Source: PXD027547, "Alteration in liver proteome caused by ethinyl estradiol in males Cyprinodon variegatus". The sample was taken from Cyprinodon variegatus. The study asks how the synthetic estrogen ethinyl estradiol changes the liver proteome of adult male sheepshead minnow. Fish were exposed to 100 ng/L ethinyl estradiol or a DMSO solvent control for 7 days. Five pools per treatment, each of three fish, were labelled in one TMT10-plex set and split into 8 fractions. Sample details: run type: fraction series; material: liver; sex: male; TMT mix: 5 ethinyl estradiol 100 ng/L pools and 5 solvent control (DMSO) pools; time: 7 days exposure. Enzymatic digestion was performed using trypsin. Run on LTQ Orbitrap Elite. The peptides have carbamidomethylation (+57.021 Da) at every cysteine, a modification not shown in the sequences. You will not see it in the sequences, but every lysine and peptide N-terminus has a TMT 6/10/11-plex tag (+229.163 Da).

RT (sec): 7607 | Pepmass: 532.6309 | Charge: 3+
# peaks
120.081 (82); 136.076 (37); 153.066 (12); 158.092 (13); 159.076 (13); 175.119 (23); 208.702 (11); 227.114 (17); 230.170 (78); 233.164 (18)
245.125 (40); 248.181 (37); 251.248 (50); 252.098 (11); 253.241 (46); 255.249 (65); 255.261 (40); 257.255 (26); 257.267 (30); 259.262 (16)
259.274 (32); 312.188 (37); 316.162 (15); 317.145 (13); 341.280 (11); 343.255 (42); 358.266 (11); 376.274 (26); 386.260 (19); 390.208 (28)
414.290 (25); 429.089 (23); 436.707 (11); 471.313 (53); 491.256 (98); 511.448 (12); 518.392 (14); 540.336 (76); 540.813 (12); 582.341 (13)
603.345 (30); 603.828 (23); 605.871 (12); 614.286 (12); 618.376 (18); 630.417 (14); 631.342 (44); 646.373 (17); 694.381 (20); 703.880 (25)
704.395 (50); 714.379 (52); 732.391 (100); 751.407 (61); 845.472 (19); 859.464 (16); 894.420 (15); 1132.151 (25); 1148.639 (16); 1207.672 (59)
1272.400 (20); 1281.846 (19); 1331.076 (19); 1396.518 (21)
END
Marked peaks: 175.119: y1 +R, 390.208: y4 +GAS, 491.256: y5 +T, 751.407: y7 +FI, 343.255: b1 +L, 414.290: b2 +A, 471.313: b3 +G, 631.342: b4 +C, 732.391: b5 +T, 845.472: b6 +L, 158.092: y1-NH3, 245.125: y2-NH3, 316.162: y3-NH3, 714.379: b5-H2O, 603.345: a4, 704.395: a5, 317.145: int(TGAS), 120.081: Imm-F, 230.170: intact tag
Putative peptide: LAGCTLFITGASR
Confidence: 0.99
Molecular formula: C67[13C]4H119N18[15N]O20S
Matched intensity: 45%
Stretches of unproven order: F7-I8, G10-S12